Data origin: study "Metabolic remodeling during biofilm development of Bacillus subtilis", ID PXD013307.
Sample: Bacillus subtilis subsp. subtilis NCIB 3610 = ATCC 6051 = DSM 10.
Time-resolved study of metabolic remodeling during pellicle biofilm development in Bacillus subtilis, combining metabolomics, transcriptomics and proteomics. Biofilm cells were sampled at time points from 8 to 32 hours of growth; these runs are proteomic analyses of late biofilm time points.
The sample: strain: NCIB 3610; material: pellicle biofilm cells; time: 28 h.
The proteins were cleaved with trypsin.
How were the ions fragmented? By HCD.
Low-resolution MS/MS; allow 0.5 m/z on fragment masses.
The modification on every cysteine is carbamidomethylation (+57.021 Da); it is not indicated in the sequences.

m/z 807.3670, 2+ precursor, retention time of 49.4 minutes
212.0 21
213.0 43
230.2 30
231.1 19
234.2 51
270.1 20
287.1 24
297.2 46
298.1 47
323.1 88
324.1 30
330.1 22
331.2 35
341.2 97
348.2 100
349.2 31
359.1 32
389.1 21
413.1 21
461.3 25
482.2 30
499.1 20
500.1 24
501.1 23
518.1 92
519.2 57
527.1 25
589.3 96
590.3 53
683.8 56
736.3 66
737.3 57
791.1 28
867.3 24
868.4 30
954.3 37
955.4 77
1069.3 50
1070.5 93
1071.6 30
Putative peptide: ETQWDSMFAGLNSK
Estimated confidence: 99%
Chemical formula: C70H104N18O24S | Theoretical neutral mass: 1612.7192 Da | Precursor mass error: +0.2 ppm | Matched intensity: 41% | Backbone bonds with an ion: 10 of 13 | Species: Bacillus subtilis | Stretches of unproven order: E1-Q3, S13-K14
Peak annotations:
y(2) 234.2
y(3) 348.2
y(4) 461.3
y(5) 518.1
y(6) 589.3
y(7) 736.3
y(8) 867.3
y(9) 954.3
y(10) 1069.3
b(3) 359.1
y(3)-H2O 330.1
y(5)-H2O 500.1
b(2)-H2O 213.0
b(4)-H2O 527.1
a(3) 331.2